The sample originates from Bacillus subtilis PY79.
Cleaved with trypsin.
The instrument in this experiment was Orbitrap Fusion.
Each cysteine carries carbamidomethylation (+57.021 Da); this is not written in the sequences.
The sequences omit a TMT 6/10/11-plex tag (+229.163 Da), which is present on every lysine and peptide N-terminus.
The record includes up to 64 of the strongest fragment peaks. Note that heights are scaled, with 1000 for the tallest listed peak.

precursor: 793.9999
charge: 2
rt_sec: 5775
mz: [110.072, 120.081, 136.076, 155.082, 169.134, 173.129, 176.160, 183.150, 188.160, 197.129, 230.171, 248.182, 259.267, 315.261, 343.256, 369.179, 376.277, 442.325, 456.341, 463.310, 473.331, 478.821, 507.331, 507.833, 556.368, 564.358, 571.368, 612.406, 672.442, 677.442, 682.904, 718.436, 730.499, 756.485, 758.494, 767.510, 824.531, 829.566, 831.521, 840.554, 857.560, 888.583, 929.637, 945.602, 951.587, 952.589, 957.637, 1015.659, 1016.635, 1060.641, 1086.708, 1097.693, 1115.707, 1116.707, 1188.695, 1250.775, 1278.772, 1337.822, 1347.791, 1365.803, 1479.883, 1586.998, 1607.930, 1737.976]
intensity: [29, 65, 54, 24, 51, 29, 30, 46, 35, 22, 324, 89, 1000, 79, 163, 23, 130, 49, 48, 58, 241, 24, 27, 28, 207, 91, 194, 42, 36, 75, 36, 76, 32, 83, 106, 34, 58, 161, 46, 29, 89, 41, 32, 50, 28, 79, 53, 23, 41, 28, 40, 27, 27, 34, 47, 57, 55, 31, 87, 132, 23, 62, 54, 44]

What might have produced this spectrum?
1. LLN(deam)FLPSVPK | 99%

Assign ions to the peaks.
230.17 cleaved tag
473.33 y2
571.37 b3
343.26 b1
376.28 y1
756.49 y5
315.26 a1
718.44 b4
120.08 imm F
1587.00 prec
456.34 b2
831.52 b5
1016.64 y7